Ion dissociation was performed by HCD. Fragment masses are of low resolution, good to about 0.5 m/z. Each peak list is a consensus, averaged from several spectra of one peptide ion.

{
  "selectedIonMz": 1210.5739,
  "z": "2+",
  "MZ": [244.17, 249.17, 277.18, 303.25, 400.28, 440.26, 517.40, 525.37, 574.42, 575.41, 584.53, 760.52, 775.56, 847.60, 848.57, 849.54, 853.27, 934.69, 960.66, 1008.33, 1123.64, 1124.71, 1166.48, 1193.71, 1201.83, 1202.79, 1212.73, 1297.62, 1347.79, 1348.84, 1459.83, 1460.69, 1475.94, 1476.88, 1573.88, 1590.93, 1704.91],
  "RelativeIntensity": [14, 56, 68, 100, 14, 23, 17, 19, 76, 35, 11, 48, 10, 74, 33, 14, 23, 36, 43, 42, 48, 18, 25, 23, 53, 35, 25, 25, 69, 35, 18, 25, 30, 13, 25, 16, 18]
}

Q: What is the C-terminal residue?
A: That is lysine (K).

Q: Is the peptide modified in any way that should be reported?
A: No.

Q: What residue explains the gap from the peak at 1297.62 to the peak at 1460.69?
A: Observed 163.07, residue mass 163.06, matched to tyrosine (Y).

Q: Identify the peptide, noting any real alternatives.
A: IYEFYNDQHSYLSSVGVDGVK
Certainty: 0.99

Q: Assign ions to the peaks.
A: a2 (249.17); b2 (277.18); y3 (303.25); y4-H2O (400.28); y5 (517.40); a4 (525.37); y6 (574.42); y6 isotope (575.41); y8 (760.52); y9 (847.60); y9 isotope (848.57); y16 2+ (853.27); y17 2+ (934.69); y10 (960.66); y18 2+ (1008.33); y11 (1123.64); y11 isotope (1124.71); y12-NH3 or b9-NH3 (1193.71); parent-H2O 2+ (1201.83); b10 (1297.62); y13 (1347.79); y13 isotope (1348.84); b11 (1460.69); y14 (1475.94); y14 isotope (1476.88); b12 or y15-NH3 (1573.88); y15 (1590.93); y16 (1704.91)

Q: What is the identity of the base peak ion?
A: m/z 303.25 = y3; the last 3 residues (GVK), charge 1+.